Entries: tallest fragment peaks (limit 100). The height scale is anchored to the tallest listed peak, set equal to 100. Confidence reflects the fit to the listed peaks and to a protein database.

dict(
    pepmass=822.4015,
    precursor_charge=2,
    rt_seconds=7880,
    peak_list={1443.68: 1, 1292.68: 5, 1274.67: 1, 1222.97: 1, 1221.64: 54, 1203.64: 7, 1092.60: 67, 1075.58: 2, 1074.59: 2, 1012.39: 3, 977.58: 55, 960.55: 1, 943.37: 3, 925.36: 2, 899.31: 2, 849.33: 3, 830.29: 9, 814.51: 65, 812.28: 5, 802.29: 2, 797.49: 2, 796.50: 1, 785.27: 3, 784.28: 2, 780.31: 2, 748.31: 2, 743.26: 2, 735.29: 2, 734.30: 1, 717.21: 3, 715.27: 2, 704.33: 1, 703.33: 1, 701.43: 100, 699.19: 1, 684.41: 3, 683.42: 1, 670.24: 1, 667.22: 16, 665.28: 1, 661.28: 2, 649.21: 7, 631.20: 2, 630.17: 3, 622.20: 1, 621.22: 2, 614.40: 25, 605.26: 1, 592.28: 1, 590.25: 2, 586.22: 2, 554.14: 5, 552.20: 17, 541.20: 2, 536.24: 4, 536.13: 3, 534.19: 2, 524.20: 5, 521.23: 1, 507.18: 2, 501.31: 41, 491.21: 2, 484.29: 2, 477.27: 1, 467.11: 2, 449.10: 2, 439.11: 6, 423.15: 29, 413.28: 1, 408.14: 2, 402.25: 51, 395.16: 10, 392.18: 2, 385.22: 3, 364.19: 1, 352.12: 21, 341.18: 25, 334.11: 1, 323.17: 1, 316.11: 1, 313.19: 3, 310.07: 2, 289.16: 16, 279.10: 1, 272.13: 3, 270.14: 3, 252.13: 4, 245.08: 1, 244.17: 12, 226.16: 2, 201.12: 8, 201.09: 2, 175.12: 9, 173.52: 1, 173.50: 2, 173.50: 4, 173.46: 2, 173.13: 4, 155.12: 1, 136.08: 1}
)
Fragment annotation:
175.12 → y1 +R
289.16 → y2 +N
402.25 → y3 +L
501.31 → y4 +V
614.40 → y5 +L
701.43 → y6 +S
814.51 → y7 +L
977.58 → y8 +Y
1092.60 → y9 +D
1221.64 → y10 +E
1292.68 → y11 +A
1443.68 → y12 +C[Trioxidation]
201.12 → b2 +LS
352.12 → b3 +C[Trioxidation]
423.15 → b4 +A
552.20 → b5 +E
667.22 → b6 +D
830.29 → b7 +Y
943.37 → b8 +L
272.13 → y2-NH3
385.22 → y3-NH3
484.29 → y4-NH3
683.42 → y6-H2O
684.41 → y6-NH3
796.50 → y7-H2O
797.49 → y7-NH3
960.55 → y8-NH3
1074.59 → y9-H2O
1075.58 → y9-NH3
1203.64 → y10-H2O
1274.67 → y11-H2O
334.11 → b3-H2O
534.19 → b5-H2O
649.21 → b6-H2O
812.28 → b7-H2O
925.36 → b8-H2O
1012.39 → b9-H2O
173.13 → a2
395.16 → a4
524.20 → a5
802.29 → a7
201.09 → int AE
245.08 → int ED
279.10 → int DY
310.07 → int SC[Trioxidation]A
316.11 → int AED
364.19 → int YLS
392.18 → int DYL
408.14 → int EDY
413.28 → int LSLV
439.11 → int SC[Trioxidation]AE
467.11 → int C[Trioxidation]AED
477.27 → int YLSL
521.23 → int EDYL
136.08 → imm. Y
Assignment: LSC[Trioxidation]AEDYLSLVLNR (prob. 0.90)
Modified residues: trioxidation on C3; Formula: C69H114N18O26S; Matched intensity: 84%; Cleavages seen: 12 of 13; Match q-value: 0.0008; Neutral mass: 1642.788 Da; Order not shown by the fragments: L1-S2

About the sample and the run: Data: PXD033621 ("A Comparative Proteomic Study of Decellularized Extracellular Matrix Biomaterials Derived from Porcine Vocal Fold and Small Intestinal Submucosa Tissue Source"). Organism(s): Sus scrofa. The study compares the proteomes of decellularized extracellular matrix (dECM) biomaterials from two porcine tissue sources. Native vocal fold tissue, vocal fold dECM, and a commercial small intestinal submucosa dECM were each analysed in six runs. Experimental condition: material: small intestinal submucosa; treatment: decellularized (commercial). enzyme=trypsin. Measurements were performed with Orbitrap Fusion as the instrument.